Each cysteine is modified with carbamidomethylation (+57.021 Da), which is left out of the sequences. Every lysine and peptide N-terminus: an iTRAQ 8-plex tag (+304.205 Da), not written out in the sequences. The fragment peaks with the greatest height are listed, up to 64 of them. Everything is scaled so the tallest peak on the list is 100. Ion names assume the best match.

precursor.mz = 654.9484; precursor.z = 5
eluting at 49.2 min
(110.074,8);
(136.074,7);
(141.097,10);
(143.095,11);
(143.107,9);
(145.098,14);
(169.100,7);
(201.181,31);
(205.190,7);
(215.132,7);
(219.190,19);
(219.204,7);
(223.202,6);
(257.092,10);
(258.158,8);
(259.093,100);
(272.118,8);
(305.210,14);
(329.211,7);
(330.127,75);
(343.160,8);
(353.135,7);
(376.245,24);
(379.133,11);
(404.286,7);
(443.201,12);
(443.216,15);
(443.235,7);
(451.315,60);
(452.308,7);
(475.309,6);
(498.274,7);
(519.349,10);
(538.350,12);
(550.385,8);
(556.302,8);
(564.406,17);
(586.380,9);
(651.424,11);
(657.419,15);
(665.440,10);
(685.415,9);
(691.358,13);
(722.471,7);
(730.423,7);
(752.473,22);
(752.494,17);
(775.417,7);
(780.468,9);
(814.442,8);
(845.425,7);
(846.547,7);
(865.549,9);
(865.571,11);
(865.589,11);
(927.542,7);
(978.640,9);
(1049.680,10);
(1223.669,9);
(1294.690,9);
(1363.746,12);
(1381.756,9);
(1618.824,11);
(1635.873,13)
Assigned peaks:
- 451.315: y1 +K
- 550.385: y2 +V
- 651.424: y3 +T
- 780.468: y4 +E
- 404.286: b1 +V
- 475.309: b2 +A
- 1223.669: b10
- 1294.690: b11 +A
- 1381.756: b12 +S
- 691.358: b12²⁺
- 775.417: b14²⁺ +PA
- 1363.746: b12-H2O
- 1618.824: b15-H2O
- 1635.873: p²⁺
- 272.118: internal-EAA
- 343.160: internal-SPAS
- 110.074: imm H
- 305.210: tag ion
Candidates, best first:
  VAGSIHPGEAASPASLGMAAGAAVLETVK (probable, 90%)
Mods: only the fixed ones | Share of listed intensity explained: 25% | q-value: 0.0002 | Order taken from the database: G3-A10, P13-A14, S15-L25

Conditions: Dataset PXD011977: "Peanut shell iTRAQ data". Species: Arachis hypogaea. Experimental condition: run type: fraction series; material: shell; extract: high-pH reversed-phase peptide fraction; itraq channels: mixed treatment conditions. Protein digestion was performed with trypsin. The instrument was TripleTOF 5600.